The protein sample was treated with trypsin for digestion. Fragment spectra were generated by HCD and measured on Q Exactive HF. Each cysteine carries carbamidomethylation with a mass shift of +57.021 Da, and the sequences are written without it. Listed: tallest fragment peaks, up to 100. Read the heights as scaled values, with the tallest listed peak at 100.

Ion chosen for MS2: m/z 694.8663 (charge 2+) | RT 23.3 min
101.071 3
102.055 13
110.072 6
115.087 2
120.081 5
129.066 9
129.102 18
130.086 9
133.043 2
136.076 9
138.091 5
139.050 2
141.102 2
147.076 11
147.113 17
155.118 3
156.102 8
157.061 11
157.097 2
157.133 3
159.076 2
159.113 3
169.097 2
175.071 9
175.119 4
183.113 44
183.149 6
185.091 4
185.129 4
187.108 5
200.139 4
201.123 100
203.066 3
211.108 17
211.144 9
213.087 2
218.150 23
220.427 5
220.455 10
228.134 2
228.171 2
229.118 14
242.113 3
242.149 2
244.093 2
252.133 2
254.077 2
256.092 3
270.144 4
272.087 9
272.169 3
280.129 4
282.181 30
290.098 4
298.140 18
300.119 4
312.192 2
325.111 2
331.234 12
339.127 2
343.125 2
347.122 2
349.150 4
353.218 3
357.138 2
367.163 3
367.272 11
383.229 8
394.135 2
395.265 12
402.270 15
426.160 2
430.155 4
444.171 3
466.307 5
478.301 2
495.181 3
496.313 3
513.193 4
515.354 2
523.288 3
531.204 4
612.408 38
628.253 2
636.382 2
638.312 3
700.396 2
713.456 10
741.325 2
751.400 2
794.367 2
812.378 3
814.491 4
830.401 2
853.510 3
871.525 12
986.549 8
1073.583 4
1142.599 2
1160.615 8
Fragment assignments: 147.113 y1 +K, 218.150 y2 +A, 331.234 y3 +I, 402.270 y4 +A, 515.354 y5 +L, 612.408 y6 +P, 713.456 y7 +T, 871.525 y9 +GT, 986.549 y10 +D, 1073.583 y11 +S, 1160.615 y12 +S, 229.118 b2 +EV, 129.102 y1-H2O, 130.086 y1-NH3, 200.139 y2-H2O, 853.510 y9-H2O, 1142.599 y12-H2O, 211.108 b2-H2O, 298.140 b3-H2O, 102.055 a1, 201.123 a2, 147.076 internal SS-CO, 157.061 internal SS-H2O, 157.133 internal LA-CO, 159.076 internal GT, 159.113 internal VS-CO, 169.097 internal VS-H2O, 175.071 internal SS, 183.149 internal PL-CO, 185.129 internal LA, 187.108 internal VS, 203.066 internal SD, 211.144 internal PL, 272.087 internal SSD-H2O, 282.181 internal PLA, 290.098 internal SSD, 312.192 internal TPL, 347.122 internal SSDG, 383.229 internal TPLA, 395.265 internal PLAI
ID: EVSSDGTTPLAIAK
Estimated confidence: 0.99
Molecular formula: C59H101N15O23
Error: -1.0 ppm
Intensity explained: 66%
Cleavages seen: 11 of 13
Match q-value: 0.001
Neutral mass: 1387.718 Da
Order taken from the database: E1-V2, G6-T7